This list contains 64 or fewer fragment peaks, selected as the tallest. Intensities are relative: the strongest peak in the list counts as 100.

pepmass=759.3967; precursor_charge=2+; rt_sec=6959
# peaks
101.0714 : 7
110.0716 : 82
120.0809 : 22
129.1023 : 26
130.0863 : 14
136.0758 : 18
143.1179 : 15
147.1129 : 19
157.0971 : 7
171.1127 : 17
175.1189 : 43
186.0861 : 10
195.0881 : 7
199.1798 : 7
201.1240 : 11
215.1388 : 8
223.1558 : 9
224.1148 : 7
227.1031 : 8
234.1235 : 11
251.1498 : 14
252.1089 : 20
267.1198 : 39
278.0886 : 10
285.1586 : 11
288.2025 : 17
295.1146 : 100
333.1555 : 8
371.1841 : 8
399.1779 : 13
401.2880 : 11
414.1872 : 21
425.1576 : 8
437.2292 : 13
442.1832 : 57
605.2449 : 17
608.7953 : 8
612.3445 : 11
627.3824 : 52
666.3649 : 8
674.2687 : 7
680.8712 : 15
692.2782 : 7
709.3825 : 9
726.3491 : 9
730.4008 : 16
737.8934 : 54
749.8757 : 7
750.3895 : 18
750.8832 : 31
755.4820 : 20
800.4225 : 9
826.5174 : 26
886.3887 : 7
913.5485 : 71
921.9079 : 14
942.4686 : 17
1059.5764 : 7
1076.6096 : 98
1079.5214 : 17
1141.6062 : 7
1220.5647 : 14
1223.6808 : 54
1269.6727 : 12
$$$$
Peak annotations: {"175.1189": "y1 +R", "288.2025": "y2 +L", "401.2880": "y3 +I", "627.3824": "y5 +PE", "755.4820": "y6 +K", "826.5174": "y7 +A", "913.5485": "y8 +S", "1076.6096": "y9 +Y", "1223.6808": "y10 +F", "612.3445": "y10 2+", "680.8712": "y11 2+ +H", "709.3825": "y12 2+ +G", "295.1146": "b3 +[Carbamyl]-GGH", "442.1832": "b4 +F", "605.2449": "b5 +Y", "692.2782": "b6 +S", "1059.5764": "y9-NH3", "674.2687": "b6-H2O", "267.1198": "a3", "414.1872": "a4", "750.3895": "precursor-H2O 2+", "750.8832": "precursor-NH3 2+", "195.0881": "int. GH", "227.1031": "int. PE", "110.0716": "imm H", "120.0809": "imm F", "136.0758": "imm Y"}
Suggested sequence: [Carbamyl]-GGHFYSAKPEILR - high
Modifications: carbamylation on the N-terminus | Elemental formula: C69H104N20O19 | Matched intensity: 65% | Protein match: DNA mismatch repair protein Msh6 (MSH6, P52701) | Protein positions: 162-174 | Taxon: Homo sapiens | Neutral mass: 1516.779 Da | Residues whose order the peaks leave open: P9-E10

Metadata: The sample was obtained from Homo sapiens. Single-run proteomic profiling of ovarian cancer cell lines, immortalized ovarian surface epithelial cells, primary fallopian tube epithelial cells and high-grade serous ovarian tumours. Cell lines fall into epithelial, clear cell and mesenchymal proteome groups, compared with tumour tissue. Recorded for this sample: material: cell line; strain: KURAMOCHI. The protease used was trypsin. Fragmented by HCD.